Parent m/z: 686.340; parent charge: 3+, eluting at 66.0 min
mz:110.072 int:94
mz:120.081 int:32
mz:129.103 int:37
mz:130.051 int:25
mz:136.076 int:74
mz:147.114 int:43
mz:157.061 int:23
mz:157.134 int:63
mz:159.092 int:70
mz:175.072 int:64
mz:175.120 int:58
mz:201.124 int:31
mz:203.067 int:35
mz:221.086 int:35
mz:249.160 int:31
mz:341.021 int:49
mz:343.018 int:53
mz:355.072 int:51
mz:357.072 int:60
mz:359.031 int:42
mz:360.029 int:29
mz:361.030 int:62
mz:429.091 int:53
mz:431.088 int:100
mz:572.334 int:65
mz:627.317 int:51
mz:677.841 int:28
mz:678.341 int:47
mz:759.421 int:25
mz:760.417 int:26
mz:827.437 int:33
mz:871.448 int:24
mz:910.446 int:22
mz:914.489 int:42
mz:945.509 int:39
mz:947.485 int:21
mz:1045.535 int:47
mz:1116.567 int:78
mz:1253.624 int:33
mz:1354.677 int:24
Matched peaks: 175.120 is y_1 | 572.334 is y_4 | 914.489 is y_7 | 1045.535 is y_8 | 1116.567 is y_9 | 1253.624 is y_10 | 627.317 is y_10++ | 1354.677 is y_11 | 677.841 is y_11++ | 827.437 is y_14++ | 203.067 is b_2 | 175.072 is a_2 | 110.072 is immonium H | 120.081 is immonium F | 678.341 is y_11++ iso1
Proposed peptide: DSNSSIVTHAMNDIFLHR (confident)
Modifications: none
Molecular formula: C87H137N27O29S
Theoretical neutral mass: 2055.9796 Da
Explained intensity: 40%
Protein match: NADH kinase POS5, mitochondrial (POS5, Q06892)
Protein positions: 215-232
Protein's organism: Saccharomyces cerevisiae
Observed mass: 2055.998 Da
Order not shown by the fragments: D1-S2, N3-S4, S5-V7, N12-I14, F15-H17

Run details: organism=Saccharomyces cerevisiae. Sample conditions: material: mitochondria; genotype: fmp40 deletion; method: Orbitrap Exploris 480, DDA positive mode. Enzymatic digestion was performed using trypsin. The peptide ions were fragmented by HCD.